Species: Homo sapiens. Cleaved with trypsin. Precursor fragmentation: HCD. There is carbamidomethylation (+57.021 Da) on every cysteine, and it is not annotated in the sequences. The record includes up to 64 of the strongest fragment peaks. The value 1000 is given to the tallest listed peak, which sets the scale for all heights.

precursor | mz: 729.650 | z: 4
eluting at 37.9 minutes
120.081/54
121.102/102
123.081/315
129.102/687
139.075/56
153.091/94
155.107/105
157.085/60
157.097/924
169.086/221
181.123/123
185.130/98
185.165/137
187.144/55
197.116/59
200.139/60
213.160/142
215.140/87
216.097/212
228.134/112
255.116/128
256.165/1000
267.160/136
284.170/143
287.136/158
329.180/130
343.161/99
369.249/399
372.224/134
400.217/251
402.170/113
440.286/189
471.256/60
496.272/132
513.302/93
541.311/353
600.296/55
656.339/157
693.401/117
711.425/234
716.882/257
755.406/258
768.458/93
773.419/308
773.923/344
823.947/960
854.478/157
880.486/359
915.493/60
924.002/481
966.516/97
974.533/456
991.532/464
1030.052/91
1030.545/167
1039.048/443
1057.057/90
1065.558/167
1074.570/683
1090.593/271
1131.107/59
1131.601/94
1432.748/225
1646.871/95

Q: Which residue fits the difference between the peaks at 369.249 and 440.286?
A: gap=71.037; residue=alanine (A); residue mass=71.037

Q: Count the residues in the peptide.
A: 27 residues.

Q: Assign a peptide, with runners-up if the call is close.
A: [Carbamyl]-IVLATNIAETSITINDIVHVVDSGLHK
Conf.: almost certain, 99%

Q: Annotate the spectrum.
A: 129.102 a_1, 157.097 b_1, 185.130 int LA, 185.165 int VL-CO, 187.144 int IT-CO, 200.139 int NI-CO, 213.160 int VL, 215.140 int IT, 216.097 int TN, 228.134 int NI, 256.165 b_2, 284.170 y_2, 287.136 int ATN, 329.180 int TNI, 343.161 int IND, 369.249 b_3, 400.217 int LATN, 440.286 b_4, 496.272 y_9^2, 541.311 y_5, 656.339 y_6, 716.882 y_13^2, 755.406 y_7, 768.458 b_7, 773.419 y_14^2, 773.923 y_14^2 13C, 823.947 y_15^2, 854.478 y_8, 880.486 y_16^2, 915.493 y_17-NH3^2, 924.002 y_17^2, 974.533 y_18^2, 991.532 y_9, 1030.052 y_19-H2O^2, 1030.545 y_19-NH3^2, 1039.048 y_19^2, 1065.558 y_20-H2O^2, 1074.570 y_20^2, 1090.593 y_10, 1131.107 y_21^2, 1131.601 y_21^2 13C, 1432.748 y_13, 1646.871 y_15

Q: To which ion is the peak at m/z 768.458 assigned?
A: m/z 768.458 is assigned as b_7, that is, the first 7 residues (IVLATNI), charge 1+.

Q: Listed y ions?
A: y2, y5, y6, y7, y8, y9, y10, y13, y14, y15, y16, y17, y18, y19, y20 and y21.

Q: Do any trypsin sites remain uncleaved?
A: Missed cleavages: none.

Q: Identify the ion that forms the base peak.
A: The peak at m/z 256.165 is the ion b_2, which here means the first 2 residues (IV), charge 1+.